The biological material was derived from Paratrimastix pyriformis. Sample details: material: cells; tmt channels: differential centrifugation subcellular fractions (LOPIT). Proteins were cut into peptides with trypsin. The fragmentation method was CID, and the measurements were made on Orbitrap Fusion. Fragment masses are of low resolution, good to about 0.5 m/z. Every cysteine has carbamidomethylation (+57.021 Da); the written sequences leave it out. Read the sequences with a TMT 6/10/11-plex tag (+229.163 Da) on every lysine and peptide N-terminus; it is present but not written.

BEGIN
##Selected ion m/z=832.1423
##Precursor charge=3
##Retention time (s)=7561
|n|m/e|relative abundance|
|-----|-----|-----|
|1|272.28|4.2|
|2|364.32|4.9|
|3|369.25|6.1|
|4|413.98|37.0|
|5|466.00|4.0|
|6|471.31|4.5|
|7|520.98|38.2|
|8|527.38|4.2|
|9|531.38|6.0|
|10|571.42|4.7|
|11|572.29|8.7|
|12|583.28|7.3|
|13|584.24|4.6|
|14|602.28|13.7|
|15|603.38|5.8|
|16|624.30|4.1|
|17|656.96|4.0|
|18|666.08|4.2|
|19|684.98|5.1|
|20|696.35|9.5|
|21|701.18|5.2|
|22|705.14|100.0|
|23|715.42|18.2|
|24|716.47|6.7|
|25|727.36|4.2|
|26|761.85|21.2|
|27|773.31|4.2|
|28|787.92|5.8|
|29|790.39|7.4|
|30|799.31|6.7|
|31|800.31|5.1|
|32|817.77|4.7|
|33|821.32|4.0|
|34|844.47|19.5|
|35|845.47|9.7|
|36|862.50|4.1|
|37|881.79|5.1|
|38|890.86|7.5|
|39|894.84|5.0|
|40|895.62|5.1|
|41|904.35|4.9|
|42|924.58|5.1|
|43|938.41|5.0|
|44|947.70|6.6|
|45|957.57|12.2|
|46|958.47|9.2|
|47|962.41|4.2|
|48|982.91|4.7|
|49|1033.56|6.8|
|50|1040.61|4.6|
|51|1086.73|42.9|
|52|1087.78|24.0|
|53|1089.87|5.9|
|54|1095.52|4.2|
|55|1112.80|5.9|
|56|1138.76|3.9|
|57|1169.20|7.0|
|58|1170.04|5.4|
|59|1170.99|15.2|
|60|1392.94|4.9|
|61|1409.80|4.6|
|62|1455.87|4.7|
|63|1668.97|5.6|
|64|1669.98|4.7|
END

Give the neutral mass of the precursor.
Taking the proton mass 1.00728 off the m/z and then multiplying by 3 gives 2493.405 Da.

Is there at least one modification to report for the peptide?
Negative.

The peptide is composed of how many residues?
Number of residues: 21.

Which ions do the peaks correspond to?
705.14 (y13²⁺), 1086.73 (b8), 520.98 (y9²⁺), 413.98 (y7²⁺), 1087.78 (b8 M+1), 844.47 (b6), 715.42 (b5), 602.28 (b4), 957.57 (b7), 845.47 (b6 M+1), 696.35 (y13-NH3²⁺ or y13-H2O²⁺), 958.47 (b7 M+1), 716.47 (b5 M+1), 531.38 (b3), 603.38 (b4 M+1), 1668.97 (b14), 924.58 (y8-NH3), 364.32 (y6²⁺), 1669.98 (b14 M+1), 1040.61 (y9), 471.31 (y8²⁺), 272.28 (y2), 727.36 (y6), 527.38 (y4)

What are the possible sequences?
SITAIEIEPGVDVDVTVVRPR
Confidence: near certain, 99%